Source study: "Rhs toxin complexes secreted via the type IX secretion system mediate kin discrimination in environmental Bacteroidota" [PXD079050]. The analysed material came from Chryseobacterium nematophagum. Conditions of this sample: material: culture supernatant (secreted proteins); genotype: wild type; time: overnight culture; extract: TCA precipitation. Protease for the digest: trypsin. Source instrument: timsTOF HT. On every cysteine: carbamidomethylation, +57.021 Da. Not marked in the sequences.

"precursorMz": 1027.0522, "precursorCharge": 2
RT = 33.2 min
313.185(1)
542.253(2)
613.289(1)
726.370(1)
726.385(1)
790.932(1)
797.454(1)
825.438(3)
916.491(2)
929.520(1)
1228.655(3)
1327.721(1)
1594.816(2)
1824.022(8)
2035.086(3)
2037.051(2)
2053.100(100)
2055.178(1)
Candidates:
1. GGDPSKALVGELNINESKPK, 90%
Modifications: none | Molecular formula: C88H149N25O31 | Bond coverage: 7 of 19 | Precursor neutral mass: 2052.090 Da
Assigned peaks: precursor = 2053.100; y17 = 1824.022; b9 = 825.438; y11 = 1228.655; b6 = 542.253; b16 = 1594.816; y8 = 929.520; b8 = 726.385; y12 = 1327.721; b7 = 613.289; y7-H2O = 797.454